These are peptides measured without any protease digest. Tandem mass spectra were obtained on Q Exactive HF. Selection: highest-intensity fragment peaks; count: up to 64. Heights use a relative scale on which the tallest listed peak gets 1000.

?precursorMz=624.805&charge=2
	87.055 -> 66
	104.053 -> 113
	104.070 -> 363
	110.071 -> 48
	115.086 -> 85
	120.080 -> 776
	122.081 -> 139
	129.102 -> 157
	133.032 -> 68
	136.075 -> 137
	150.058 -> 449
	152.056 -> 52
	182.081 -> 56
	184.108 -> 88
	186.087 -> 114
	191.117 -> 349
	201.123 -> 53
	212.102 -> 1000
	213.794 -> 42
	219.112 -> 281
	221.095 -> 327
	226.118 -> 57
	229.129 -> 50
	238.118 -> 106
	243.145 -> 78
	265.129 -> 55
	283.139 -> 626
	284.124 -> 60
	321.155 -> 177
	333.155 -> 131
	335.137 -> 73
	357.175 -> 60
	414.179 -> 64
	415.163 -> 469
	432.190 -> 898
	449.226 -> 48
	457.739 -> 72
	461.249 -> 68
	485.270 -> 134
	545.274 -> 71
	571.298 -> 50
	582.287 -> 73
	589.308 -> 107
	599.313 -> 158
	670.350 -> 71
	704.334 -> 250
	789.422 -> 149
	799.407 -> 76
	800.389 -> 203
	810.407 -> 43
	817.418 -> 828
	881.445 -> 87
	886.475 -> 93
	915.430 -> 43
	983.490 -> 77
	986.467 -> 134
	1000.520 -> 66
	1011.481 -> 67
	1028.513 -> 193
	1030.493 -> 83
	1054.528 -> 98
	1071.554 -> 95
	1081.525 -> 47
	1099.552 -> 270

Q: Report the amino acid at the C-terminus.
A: Methionine, written M.

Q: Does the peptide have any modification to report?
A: No, there is none to report.

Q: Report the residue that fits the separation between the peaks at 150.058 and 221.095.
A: gap=71.037; residue=alanine (A); residue mass=71.037

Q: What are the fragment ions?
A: 150.058 y(1) +M, 221.095 y(2) +A, 335.137 y(3) +N, 432.190 y(4) +P, 545.274 y(5) +L, 1030.493 y(9), 219.112 b(2) +FA, 333.155 b(3) +N, 461.249 b(4) +K, 589.308 b(5) +Q, 704.334 b(6) +D, 817.418 b(7) +L, 457.739 b(8) 2+ +P, 1028.513 b(9) +N, 1099.552 b(10) +A, 414.179 y(4)-H2O, 415.163 y(4)-NH3, 571.298 b(5)-H2O, 799.407 b(7)-H2O, 800.389 b(7)-NH3, 449.226 b(8)-NH3 2+, 1011.481 b(9)-NH3, 191.117 a(2), 789.422 a(7), 1000.520 a(9), 1071.554 a(10), 184.108 int PN-CO, 186.087 int AN, 212.102 int PN, 243.145 int NK, 283.139 int PNA, 357.175 int QDL, 485.270 int KQDL, 87.055 imm N, 104.053 imm M, 120.080 imm F

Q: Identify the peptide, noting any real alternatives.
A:
1) FANKQDLPNAM: 0.99

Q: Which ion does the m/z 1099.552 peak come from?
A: The ion at m/z 1099.552 is b(10), corresponding to the first 10 residues (FANKQDLPNA), charge 1+.

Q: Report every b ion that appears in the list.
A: b2, b3, b4, b5, b6, b7, b8, b9 and b10.